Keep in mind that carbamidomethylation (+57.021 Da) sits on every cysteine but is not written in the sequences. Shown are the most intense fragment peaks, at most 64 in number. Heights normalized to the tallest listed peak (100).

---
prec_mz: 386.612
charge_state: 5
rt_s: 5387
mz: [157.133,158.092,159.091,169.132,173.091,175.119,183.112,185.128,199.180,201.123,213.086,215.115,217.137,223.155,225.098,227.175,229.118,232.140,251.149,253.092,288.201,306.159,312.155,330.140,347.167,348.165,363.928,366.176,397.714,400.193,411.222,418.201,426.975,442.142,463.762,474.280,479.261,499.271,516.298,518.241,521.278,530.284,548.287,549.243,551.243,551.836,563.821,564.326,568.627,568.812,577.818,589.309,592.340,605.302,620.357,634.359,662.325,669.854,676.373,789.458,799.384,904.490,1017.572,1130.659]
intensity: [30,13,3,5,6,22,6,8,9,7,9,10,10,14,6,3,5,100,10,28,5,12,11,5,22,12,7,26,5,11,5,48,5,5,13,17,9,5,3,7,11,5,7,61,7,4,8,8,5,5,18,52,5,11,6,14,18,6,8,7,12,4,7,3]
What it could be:
1. LLDHIKPDVVHIMADGR (very high)
Monoisotopic mass: 1928.0302 Da
Source protein: FeS assembly ATPase SufC (sufC, Q5LRV5)
Marked peaks: 158.092 -> y1-NH3+ | 175.119 -> y1+ | 199.180 -> a2+ | 201.123 -> internal-LD-CO | 213.086 -> internal-PD | 215.115 -> y2-NH3+ | 223.155 -> internal-HI-CO | 225.098 -> internal-DH-CO | 227.175 -> b2+ | 229.118 -> internal-LD | 232.140 -> y2+ | 251.149 -> internal-HI | 253.092 -> internal-DH | 312.155 -> internal-PDV | 330.140 -> y3-NH3+ | 347.167 -> y3+ | 366.176 -> internal-LDH | 400.193 -> y7++ | 411.222 -> internal-PDVV | 418.201 -> y4+ | 479.261 -> b4+ | 499.271 -> y9++ | 516.298 -> b9++ | 549.243 -> y5+ | 592.340 -> b5+ | 605.302 -> y11++ | 634.359 -> b11++ | 662.325 -> y6+ | 799.384 -> y7+ | 1130.659 -> b10+

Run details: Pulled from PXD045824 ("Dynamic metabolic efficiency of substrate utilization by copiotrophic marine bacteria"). The study covers Alteromonas macleodii and Ruegeria pomeroyi DSS-3. Sample conditions: strain: DSS-3; material: cells; medium: acetate. The protease used was trypsin. MS used: Orbitrap Fusion.